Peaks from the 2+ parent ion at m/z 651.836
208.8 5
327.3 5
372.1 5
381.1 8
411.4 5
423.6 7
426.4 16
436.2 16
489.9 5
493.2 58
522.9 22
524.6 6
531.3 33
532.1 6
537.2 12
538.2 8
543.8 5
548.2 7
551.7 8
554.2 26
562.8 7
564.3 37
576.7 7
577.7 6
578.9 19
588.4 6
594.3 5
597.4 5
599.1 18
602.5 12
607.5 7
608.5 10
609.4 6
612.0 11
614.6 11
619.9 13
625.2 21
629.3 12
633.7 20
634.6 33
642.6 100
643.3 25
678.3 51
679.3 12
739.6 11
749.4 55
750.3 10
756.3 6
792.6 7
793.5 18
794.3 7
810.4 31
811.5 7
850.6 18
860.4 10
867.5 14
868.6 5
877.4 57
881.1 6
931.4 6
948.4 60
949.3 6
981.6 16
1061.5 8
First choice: AGIIAQANAGNM(ox)R (high)
Modified residues: oxidation on M12
Chemical formula: C52H91N19O18S
Monoisotopic mass: 1301.6510 Da
Share of listed intensity explained: 70%
Bonds covered: 9 of 12
Protein match: Elongation factor 2 (M408DRAFT_287942, A0A0C3BEQ3)
Protein positions: 43-55
Residues the ladder does not order: A1-I3, M12-R13
Explained peaks: y3 at 436.2, y4 at 493.2, y5 at 564.3, y6 at 678.3, y7 at 749.4, y8 at 877.4, y9 at 948.4, y10 at 1061.5, y10^2 at 531.3, b5 at 426.4, b6 at 554.2, b7 at 625.2, b8 at 739.6, b9 at 810.4, b10 at 867.5, b11 at 981.6, y8-NH3 at 860.4, y9-NH3 at 931.4, b6-NH3 at 537.2, b7-H2O at 607.5, b7-NH3 at 608.5, b9-H2O at 792.6, b9-NH3 at 793.5, b10-NH3 at 850.6, a4 at 327.3, a7 at 597.4, prec-H2O^2 at 642.6, y6 iso1 at 679.3, y7 iso1 at 750.3, b9-NH3 iso1 at 794.3, b9 iso1 at 811.5, b10 iso1 at 868.6, y9 iso1 at 949.3

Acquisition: The sample material stems from Serendipita vermifera MAFF 305830. The study characterises how two endomycorrhizal Serendipitaceae fungi, Serendipita vermifera and Serendipita bescii, respond at the protein level to nitrogen or phosphorus starvation in vitro. Each fungus was grown in control, nitrogen-starved and phosphorus-starved conditions in biological triplicate, and the culture supernatant proteome was profiled, mostly with duplicate injections. Conditions of this sample: method: 2D LC-MS/MS, LTQ Orbitrap. Enzyme used for proteolysis: trypsin. Fragment masses are of low resolution, good to about 0.5 m/z.